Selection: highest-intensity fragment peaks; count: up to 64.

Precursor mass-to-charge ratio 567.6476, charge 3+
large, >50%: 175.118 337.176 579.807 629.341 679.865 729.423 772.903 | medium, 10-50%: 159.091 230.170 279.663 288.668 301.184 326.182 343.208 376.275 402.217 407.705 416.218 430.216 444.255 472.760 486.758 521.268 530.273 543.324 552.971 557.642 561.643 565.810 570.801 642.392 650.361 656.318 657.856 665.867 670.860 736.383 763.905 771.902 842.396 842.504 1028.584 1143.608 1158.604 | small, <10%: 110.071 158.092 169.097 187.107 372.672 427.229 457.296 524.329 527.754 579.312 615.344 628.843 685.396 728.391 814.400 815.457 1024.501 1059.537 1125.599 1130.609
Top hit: [TMT6plex]-GDRDWISVVTPAR, 99%
Mods: a TMT 6/10/11-plex tag on the N-terminus
Share of listed intensity explained: 71%
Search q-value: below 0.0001
Neutral mass: 1699.921 Da
Identified fragments: y7 at 729.423, b4++ at 337.176, y1 at 175.118, b8++ at 579.807, b9++ at 629.341, b10++ at 679.865, b4-NH3 at 656.318, y5 at 543.324, b5-NH3 at 842.396, b10-H2O++ at 670.860, y9 at 1028.584, b7++ at 530.273, y3-NH3 at 326.182, b12++ at 763.905, y4 at 444.255, y6 at 642.392, y11++ at 650.361, Imm-W at 159.091, y3 at 343.208, parent-H2O+++ at 561.643, y8 at 842.504, b6++ at 486.758, cleaved tag at 230.170, b7-H2O++ at 521.268, b5++ at 430.216, b2 at 402.217, b3++ at 279.663, y10 at 1143.608, b8-H2O++ at 570.801, b8 at 1158.604, b11++ at 728.391, int. SV at 187.107, y4-NH3 at 427.229, y1-NH3 at 158.092, a8 at 1130.609, int. PA at 169.097, b7 at 1059.537, y10-H2O at 1125.599

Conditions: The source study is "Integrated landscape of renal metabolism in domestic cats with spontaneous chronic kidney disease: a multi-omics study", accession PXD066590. Biological source: Felis catus. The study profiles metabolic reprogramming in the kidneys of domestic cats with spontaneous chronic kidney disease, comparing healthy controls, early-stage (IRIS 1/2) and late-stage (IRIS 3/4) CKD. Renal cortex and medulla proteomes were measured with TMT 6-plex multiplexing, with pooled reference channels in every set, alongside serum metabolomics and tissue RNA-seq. Sample conditions: material: kidney cortex. The enzyme used for digestion was trypsin. Spectra from Orbitrap Fusion Lumos.